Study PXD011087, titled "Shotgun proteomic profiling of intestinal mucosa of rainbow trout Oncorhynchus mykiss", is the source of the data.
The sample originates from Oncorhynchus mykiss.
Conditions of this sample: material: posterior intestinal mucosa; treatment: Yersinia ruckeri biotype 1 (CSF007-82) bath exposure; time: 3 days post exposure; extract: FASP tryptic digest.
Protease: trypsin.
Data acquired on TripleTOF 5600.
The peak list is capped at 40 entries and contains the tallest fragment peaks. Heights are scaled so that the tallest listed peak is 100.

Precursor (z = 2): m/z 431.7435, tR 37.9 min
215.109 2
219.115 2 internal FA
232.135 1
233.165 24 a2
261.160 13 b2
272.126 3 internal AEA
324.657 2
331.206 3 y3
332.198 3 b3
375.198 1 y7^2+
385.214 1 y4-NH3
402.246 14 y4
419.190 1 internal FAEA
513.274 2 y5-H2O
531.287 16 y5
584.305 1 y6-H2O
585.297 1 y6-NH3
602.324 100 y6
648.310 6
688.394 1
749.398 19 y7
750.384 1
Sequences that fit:
1) LFAEAVGR (0.99)
Elemental formula: C39H63N11O11; Share of listed intensity explained: 94%; Backbone bonds with an ion: 5 of 7; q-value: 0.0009; Observed mass: 861.472 Da; Stretches of unproven order: V6-R8